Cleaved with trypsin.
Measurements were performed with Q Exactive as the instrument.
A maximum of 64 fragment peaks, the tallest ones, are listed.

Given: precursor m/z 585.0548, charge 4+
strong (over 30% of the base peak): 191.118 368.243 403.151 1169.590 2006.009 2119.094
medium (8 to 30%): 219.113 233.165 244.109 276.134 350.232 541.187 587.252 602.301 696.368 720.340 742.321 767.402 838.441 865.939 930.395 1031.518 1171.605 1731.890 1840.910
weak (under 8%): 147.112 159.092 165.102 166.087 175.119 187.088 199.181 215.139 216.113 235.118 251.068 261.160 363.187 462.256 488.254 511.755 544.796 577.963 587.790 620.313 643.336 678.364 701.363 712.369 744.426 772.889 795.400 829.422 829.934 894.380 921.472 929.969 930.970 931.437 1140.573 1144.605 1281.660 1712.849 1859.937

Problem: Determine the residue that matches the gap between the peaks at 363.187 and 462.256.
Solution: The match is valine (V): gap 99.069, residue mass 99.068.

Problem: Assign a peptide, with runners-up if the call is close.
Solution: AFLFQDIEREIHAAPHVSEK, very high

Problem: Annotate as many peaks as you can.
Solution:
y1: 147.112
y3: 363.187
y4: 462.256
y6: 696.368
y7: 767.402
y8: 838.441
y9 2+: 488.254
y10 2+: 544.796
y15 2+: 865.939
y16 2+: 929.969
y16 3+: 620.313
y17: 2006.009
y18: 2119.094
b2: 219.113
a2: 191.118
internal FL-CO: 233.165
internal PH: 235.118
internal FL: 261.160
internal FQ: 276.134